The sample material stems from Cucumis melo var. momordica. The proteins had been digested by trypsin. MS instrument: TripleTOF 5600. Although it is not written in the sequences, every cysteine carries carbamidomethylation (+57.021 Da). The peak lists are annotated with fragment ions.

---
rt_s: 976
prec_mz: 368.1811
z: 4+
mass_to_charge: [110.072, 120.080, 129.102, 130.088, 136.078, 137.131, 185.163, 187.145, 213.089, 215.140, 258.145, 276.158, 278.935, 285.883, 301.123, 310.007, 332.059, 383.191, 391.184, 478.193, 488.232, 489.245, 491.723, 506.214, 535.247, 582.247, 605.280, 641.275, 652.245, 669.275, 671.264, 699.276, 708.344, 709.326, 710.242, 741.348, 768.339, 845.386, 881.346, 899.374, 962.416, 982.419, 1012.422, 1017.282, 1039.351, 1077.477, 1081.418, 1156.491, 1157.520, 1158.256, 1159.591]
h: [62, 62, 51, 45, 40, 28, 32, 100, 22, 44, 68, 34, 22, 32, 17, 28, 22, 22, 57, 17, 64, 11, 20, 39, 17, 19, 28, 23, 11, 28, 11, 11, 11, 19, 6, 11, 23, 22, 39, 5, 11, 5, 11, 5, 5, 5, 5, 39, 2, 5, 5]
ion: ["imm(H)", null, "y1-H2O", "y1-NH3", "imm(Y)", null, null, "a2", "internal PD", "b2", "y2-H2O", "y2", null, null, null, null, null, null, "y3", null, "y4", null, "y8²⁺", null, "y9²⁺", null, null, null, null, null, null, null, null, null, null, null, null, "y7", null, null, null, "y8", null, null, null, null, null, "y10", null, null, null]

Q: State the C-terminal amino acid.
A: Lysine [K].

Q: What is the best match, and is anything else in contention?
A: TLVSSHHGYPDEK (confident, 99%)

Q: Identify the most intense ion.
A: m/z 187.145 = a2; the first 2 residues (TL), charge 1+, minus CO.

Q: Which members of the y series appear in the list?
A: y2, y3, y4, y7, y8, y9 and y10.